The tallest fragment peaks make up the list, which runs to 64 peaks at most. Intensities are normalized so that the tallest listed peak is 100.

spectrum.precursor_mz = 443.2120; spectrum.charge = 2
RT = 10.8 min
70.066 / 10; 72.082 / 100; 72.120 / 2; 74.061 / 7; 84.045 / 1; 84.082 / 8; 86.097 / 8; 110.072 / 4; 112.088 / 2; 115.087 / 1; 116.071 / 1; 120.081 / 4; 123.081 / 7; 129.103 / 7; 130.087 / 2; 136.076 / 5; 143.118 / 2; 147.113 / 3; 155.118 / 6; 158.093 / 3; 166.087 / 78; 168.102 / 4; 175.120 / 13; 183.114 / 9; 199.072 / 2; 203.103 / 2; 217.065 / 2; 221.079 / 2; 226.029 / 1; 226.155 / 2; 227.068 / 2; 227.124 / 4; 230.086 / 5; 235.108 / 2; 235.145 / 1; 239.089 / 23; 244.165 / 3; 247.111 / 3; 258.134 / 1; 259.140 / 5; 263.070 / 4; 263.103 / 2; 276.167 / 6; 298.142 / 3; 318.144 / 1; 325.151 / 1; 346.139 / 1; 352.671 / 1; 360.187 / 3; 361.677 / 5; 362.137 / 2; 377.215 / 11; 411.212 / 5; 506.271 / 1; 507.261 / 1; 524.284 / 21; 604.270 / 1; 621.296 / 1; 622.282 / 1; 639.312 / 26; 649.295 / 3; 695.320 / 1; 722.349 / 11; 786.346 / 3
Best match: VM[Oxidation]DFTTR
Match confidence: 0.99
Not ruled out: none
Monoisotopic mass: 884.4062 Da | Precursor mass error: +3.7 ppm | Explained intensity: 54% | Bond coverage: 6 of 6 | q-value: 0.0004
Annotation:
72.082: Imm-V
74.061: Imm-T
112.088: Imm-R-NH3
120.081: Imm-F
158.093: y1-NH3
175.120: y1
183.114: b2-CH4SO
203.103: internal-TT
235.108: internal-DF-CO
247.111: b2
259.140: y2-NH3
263.070: internal-M[Oxidation]D
263.103: internal-DF
276.167: y2
298.142: b3-CH4SO
360.187: y3-NH3
362.137: b3
377.215: y3
411.212: p-CH4SO++
506.271: y4-H2O
507.261: y4-NH3
524.284: y4
621.296: y5-H2O
622.282: y5-NH3
639.312: y5
722.349: y6-CH4SO
786.346: y6

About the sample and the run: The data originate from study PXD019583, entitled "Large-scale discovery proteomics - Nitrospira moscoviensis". Taxonomy: Nitrospira moscoviensis. Sample details: strain: M-1; genome: NZ_CP011801.1; material: cells; medium: NOB mineral salts medium with nitrite; setting: membrane bioreactor, steady state; extract: membrane protein fraction (DDM solubilised). The digesting enzyme was trypsin. Data acquired on Q Exactive.